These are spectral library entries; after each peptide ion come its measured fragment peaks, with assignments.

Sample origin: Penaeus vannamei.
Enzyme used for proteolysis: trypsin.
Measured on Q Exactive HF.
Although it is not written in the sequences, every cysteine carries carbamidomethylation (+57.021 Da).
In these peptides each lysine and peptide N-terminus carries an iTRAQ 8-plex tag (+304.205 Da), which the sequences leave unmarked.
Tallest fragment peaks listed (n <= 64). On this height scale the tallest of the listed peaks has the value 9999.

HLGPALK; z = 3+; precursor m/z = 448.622
1. 110.071 (9999) [imm H]
2. 451.314 (8051) [y1]
3. 442.266 (6391) [b1]
4. 247.110 (5551)
5. 221.637 (5361) [b1²⁺]
6. 153.107 (3708)
7. 201.182 (3684)
8. 637.378 (3457)
9. 305.208 (3342) [whole tag]
10. 219.193 (3266)
11. 621.297 (2942)
12. 233.164 (2900)
13. 306.690 (2810) [b3²⁺]
14. 564.397 (2602) [y2]
15. 373.549 (2522)
16. 203.183 (2420)
17. 160.088 (2407)
18. 145.099 (2307)
19. 141.092 (2262)
20. 136.075 (2234)
21. 434.253 (2232)
22. 414.271 (2223) [a1]
23. 156.076 (2215)
24. 362.026 (2189)
25. 159.103 (2143)
26. 175.119 (2142)
27. 221.194 (2136)
28. 147.109 (2088)
29. 409.220 (2042)
30. 594.858 (1974)
31. 158.119 (1937)
32. 411.563 (1893)
33. 323.217 (1848)
34. 361.025 (1846)
35. 163.111 (1680)
36. 169.133 (1672)
37. 197.128 (1633)
38. 143.101 (1593)
39. 635.436 (1522) [y3]
40. 473.328 (1450)
41. 139.086 (1384)
42. 355.216 (1343) [b4²⁺]
43. 524.246 (1277)
44. 612.371 (1262) [b3]
45. 172.124 (1256)
46. 311.152 (1249)
47. 390.732 (1244) [b5²⁺]
48. 207.639 (1225)
49. 226.119 (1179)
50. 163.097 (1131)
51. 169.097 (1119)
52. 155.081 (1099)
53. 784.453 (1080)
54. 205.190 (1051)
55. 360.028 (1028)
56. 223.200 (1022)
57. 149.116 (978)
58. 158.081 (932)
59. 431.253 (917)
60. 157.097 (911)
61. 261.159 (904)
62. 363.024 (863)
63. 566.337 (840)
64. 253.116 (838)
Match confidence: firm, 98%

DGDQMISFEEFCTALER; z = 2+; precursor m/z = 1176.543
1. 420.238 (9999) [b1]
2. 592.287 (7435) [b3]
3. 175.119 (5228) [y1]
4. 418.292 (4492)
5. 201.182 (4387)
6. 253.079 (4135)
7. 851.385 (3892) [b5]
8. 720.347 (3639) [b4]
9. 1388.620 (3525) [y11]
10. 203.184 (3006)
11. 219.193 (2950)
12. 141.093 (2774)
13. 136.076 (2741)
14. 964.469 (2728) [b6]
15. 305.208 (2582)
16. 531.375 (2320)
17. 110.072 (2288)
18. 451.315 (2233)
19. 325.151 (2184)
20. 221.194 (2123)
21. 896.430 (2072) [y7]
22. 747.453 (2025)
23. 145.099 (1967)
24. 1168.032 (1871) [precursor-NH3²⁺]
25. 147.112 (1823)
26. 1501.705 (1767) [y12]
27. 1167.549 (1626) [precursor-H2O²⁺]
28. 2047.874 (1611)
29. 1932.856 (1602) [y16]
30. 1760.819 (1566) [y14]
31. 205.190 (1564)
32. 862.480 (1464)
33. 1154.526 (1458) [y9]
34. 143.099 (1442)
35. 163.111 (1324)
36. 139.087 (1264)
37. 1201.702 (1232)
38. 477.255 (1212) [b2]
39. 1761.795 (1207)
40. 157.097 (1189)
41. 1301.588 (1165) [y10]
42. 823.390 (1145) [a5]
43. 223.201 (1132)
44. 1025.477 (1122) [y8]
45. 749.357 (1096) [y6]
46. 138.055 (1095)
47. 204.085 (1079)
48. 131.070 (1031)
49. 159.104 (1018)
50. 145.110 (1001)
51. 565.359 (987)
52. 1051.496 (986) [b7]
53. 158.081 (965)
54. 341.145 (945)
55. 197.128 (871)
56. 1632.738 (860) [y13]
57. 1744.774 (854)
58. 160.088 (845)
59. 189.088 (844)
60. 169.133 (843)
61. 183.113 (837)
62. 892.467 (836)
63. 1033.491 (832) [b7-H2O]
64. 213.087 (818)
Match confidence: firm, 99%

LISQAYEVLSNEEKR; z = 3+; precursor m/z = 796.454
1. 418.293 (9999) [b1]
2. 253.079 (9848)
3. 531.376 (6331) [b2]
4. 201.182 (6190)
5. 219.192 (5012)
6. 255.086 (4433)
7. 694.439 (4382)
8. 145.100 (3517)
9. 136.076 (3469) [imm Y]
10. 305.208 (3410)
11. 451.315 (3337)
12. 1042.072 (2793)
13. 147.110 (2372)
14. 1066.584 (2253) [y6]
15. 175.120 (2160) [y1]
16. 817.506 (2042) [b5]
17. 141.093 (1941)
18. 110.072 (1735)
19. 163.111 (1642)
20. 1170.609 (1621)
21. 203.184 (1597)
22. 985.534 (1576) [y14²⁺]
23. 1179.664 (1552) [y7]
24. 143.101 (1535)
25. 928.989 (1526) [y13²⁺]
26. 666.444 (1505)
27. 390.139 (1470)
28. 221.194 (1426)
29. 1123.616 (1384)
30. 1109.612 (1283) [b7]
31. 461.175 (1255)
32. 390.297 (1211) [a1]
33. 1114.117 (1187)
34. 1123.130 (1154)
35. 223.201 (1144)
36. 304.212 (1136) [y2²⁺]
37. 173.128 (1126)
38. 159.092 (1116)
39. 139.086 (1082)
40. 205.191 (1070)
41. 1085.080 (1022)
42. 746.475 (1018) [b4]
43. 491.288 (1008)
44. 149.116 (1000)
45. 620.345 (958)
46. 980.567 (956) [b6]
47. 619.343 (933)
48. 790.774 (913) [precursor-NH3³⁺]
49. 979.555 (912) [y5]
50. 143.110 (869)
51. 1337.746 (869)
52. 733.433 (865)
53. 1190.644 (860)
54. 986.519 (857)
55. 201.125 (846)
56. 169.097 (837)
57. 1278.744 (836) [y8]
58. 1077.573 (819)
59. 229.119 (817)
60. 184.098 (805)
61. 639.869 (784) [y8²⁺]
62. 1020.540 (779)
63. 409.258 (776)
64. 821.446 (756) [y11²⁺]
Match confidence: firm, 99%

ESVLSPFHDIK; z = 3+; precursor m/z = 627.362
1. 110.072 (9999) [imm H]
2. 201.183 (5487)
3. 451.317 (4898) [y1]
4. 219.193 (4665)
5. 607.862 (4106)
6. 408.747 (3819) [y4²⁺]
7. 425.801 (3385)
8. 564.402 (3251) [y2]
9. 620.355 (3162) [b3]
10. 679.430 (3157) [y3]
11. 820.473 (2721) [b5]
12. 434.253 (2483) [b1]
13. 733.441 (2408) [b4]
14. 145.101 (2195)
15. 658.843 (2048) [b9²⁺]
16. 759.972 (2030)
17. 175.120 (1982)
18. 521.287 (1978) [b2]
19. 802.464 (1940) [b5-H2O]
20. 305.209 (1891)
21. 253.097 (1699)
22. 1064.592 (1614) [b7]
23. 565.391 (1595)
24. 143.101 (1529)
25. 695.450 (1529)
26. 163.111 (1526)
27. 418.295 (1511)
28. 816.488 (1501) [y4]
29. 559.335 (1326)
30. 201.124 (1301) [internal LS]
31. 602.348 (1181) [b3-H2O]
32. 323.218 (1127)
33. 203.184 (1108)
34. 574.402 (1095)
35. 221.195 (1061)
36. 530.797 (1048)
37. 102.055 (1047) [imm E]
38. 274.188 (1037) [y2-NH3²⁺]
39. 136.076 (1033)
40. 141.093 (984)
41. 159.092 (898)
42. 156.077 (888)
43. 147.110 (841)
44. 643.383 (841)
45. 497.214 (836) [internal PFHD]
46. 592.363 (824) [a3]
47. 229.118 (781) [internal DI]
48. 143.110 (748)
49. 145.110 (740)
50. 183.113 (723) [internal LS-H2O]
51. 217.134 (700)
52. 161.111 (680)
53. 405.576 (674)
54. 503.276 (628) [b2-H2O]
55. 1036.604 (624) [a7]
56. 533.318 (616)
57. 183.150 (607)
58. 401.734 (606)
59. 130.065 (604)
60. 322.234 (591)
61. 632.396 (585)
62. 1060.601 (562) [y6]
63. 173.129 (559) [internal LS-CO]
64. 788.443 (546)
Match confidence: firm, 99%